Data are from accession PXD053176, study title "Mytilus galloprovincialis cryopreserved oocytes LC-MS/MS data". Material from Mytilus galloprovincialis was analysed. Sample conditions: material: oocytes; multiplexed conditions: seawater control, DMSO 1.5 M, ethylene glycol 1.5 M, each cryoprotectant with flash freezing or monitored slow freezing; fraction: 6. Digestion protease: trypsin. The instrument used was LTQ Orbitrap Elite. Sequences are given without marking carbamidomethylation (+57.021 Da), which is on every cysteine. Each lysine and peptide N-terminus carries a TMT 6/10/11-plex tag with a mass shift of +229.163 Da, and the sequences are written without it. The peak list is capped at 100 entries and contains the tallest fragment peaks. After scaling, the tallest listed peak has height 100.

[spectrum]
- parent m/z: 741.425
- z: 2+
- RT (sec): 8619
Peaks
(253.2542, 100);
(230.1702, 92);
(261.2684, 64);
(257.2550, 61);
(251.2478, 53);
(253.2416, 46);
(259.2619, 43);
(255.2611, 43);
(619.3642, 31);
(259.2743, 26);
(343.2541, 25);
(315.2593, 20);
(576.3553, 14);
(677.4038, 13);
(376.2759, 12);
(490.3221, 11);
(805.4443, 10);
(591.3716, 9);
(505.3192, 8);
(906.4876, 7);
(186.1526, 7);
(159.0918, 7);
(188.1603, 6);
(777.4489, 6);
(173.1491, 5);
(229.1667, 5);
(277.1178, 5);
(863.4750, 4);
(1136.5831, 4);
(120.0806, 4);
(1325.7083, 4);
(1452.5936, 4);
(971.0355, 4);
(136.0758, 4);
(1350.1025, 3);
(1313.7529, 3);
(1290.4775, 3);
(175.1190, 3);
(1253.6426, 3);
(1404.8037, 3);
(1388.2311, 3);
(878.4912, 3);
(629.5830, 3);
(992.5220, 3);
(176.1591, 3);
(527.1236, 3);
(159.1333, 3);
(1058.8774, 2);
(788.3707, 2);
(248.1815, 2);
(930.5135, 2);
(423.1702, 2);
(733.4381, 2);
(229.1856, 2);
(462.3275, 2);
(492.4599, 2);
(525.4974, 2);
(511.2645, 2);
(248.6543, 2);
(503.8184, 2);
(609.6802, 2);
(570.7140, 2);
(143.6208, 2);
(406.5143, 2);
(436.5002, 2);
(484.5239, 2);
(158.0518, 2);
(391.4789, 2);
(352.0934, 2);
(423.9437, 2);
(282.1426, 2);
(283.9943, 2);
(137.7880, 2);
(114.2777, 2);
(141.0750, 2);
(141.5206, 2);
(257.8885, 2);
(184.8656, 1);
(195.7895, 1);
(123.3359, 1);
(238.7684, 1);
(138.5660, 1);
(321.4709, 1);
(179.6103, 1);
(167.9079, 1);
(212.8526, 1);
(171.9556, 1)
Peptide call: LFEWTAEK
Certainty: 0.99
Mods: only the fixed ones; Molecular formula: C65[13C]8H110N12[15N]2O18; Explained intensity: 32%; Bonds covered: 7 of 7; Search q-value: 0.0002
Peak annotations: y1 (376.2759), y2 (505.3192), y3 (576.3553), y4 (677.4038), y5 (863.4750), y6 (992.5220), b1 (343.2541), b2 (490.3221), b3 (619.3642), b4 (805.4443), b5 (906.4876), a1 (315.2593), a2 (462.3275), a3 (591.3716), a4 (777.4489), a5 (878.4912), imm F (120.0806), imm W (159.0918), whole tag (230.1702)